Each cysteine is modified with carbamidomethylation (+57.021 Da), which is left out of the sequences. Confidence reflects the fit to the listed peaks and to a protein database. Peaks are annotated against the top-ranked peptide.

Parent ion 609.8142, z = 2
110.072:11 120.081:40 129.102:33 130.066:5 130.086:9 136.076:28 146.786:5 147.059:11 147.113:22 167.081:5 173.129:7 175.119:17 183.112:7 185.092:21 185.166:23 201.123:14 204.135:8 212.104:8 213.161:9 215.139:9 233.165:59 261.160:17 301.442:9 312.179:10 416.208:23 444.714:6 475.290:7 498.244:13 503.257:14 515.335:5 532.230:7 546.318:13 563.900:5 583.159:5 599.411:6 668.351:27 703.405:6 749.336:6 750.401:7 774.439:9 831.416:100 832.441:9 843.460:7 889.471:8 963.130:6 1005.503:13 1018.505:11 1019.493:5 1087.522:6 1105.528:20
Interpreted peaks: {"147.113": "y1", "475.290": "y4", "546.318": "y5", "774.439": "y7", "889.471": "y8", "1018.505": "y9", "1105.528": "y10", "201.123": "b2", "129.102": "y1-H2O", "130.086": "y1-NH3", "1087.522": "y10-H2O", "183.112": "b2-H2O", "173.129": "a2"}
Top hit: ISEDEVASQIK 0.99
PTMs: none; Elemental formula: C51H87N13O21; Calculated mass: 1217.6139 Da; Precursor error: -0.1 ppm; Matched intensity: 23%; Backbone bonds with an ion: 7 of 10; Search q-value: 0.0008; Source protein: GTPase IMAP family member 8 (LOC110439949, A0A8M9QI29); Residues: 70-80; Neutral mass: 1217.614 Da; Residues whose order the peaks leave open: E5-V6, S8-I10

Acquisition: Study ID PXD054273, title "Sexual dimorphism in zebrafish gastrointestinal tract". The biological source of the sample is Danio rerio. Label-free proteomics of the zebrafish gastrointestinal tract to identify proteins underlying sexual dimorphism in digestion, absorption and drug metabolism. Conditions of this sample: material: gastrointestinal tract. Proteins were digested with trypsin. The instrument was Q Exactive HF, and the fragmentation method was HCD.